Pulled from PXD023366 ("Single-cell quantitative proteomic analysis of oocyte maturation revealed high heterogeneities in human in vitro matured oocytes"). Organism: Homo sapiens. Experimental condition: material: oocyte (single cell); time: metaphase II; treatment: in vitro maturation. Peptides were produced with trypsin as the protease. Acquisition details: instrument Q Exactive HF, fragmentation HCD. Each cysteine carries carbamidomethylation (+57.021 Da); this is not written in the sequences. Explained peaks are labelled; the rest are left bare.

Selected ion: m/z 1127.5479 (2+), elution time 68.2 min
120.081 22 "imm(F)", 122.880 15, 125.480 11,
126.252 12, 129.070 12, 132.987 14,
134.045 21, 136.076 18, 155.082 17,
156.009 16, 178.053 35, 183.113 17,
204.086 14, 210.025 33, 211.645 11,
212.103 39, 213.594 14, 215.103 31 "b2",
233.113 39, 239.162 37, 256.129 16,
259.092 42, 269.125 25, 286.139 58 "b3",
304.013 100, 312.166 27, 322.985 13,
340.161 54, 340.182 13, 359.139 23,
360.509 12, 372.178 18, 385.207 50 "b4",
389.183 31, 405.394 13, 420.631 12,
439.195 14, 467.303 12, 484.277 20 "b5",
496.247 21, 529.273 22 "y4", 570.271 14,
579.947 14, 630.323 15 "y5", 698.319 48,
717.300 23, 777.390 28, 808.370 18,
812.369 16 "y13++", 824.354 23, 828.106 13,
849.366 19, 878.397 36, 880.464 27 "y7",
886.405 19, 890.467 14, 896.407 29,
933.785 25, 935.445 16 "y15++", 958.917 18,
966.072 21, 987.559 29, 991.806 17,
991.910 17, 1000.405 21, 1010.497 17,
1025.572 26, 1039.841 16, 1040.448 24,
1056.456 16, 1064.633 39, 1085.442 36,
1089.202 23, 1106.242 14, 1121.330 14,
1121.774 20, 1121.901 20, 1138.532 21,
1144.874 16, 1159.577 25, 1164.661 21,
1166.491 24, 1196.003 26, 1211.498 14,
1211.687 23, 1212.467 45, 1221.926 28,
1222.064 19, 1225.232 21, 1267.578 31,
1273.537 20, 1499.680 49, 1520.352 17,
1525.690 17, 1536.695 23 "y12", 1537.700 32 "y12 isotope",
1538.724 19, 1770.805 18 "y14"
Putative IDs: {"DVAVVFSPEEWDHLTPEQR": "high"}
Mods: none; Elemental formula: C101H148N26O33; Monoisotopic mass: 2253.0702 Da; Explained intensity: 15%; Bond coverage: 9 of 18; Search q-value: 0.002; Protein: Zinc finger protein 840 (ZNF840P, A6NDX5); Residues the ladder does not order: D1-V2, P8-D12, H13-L14, P16-R19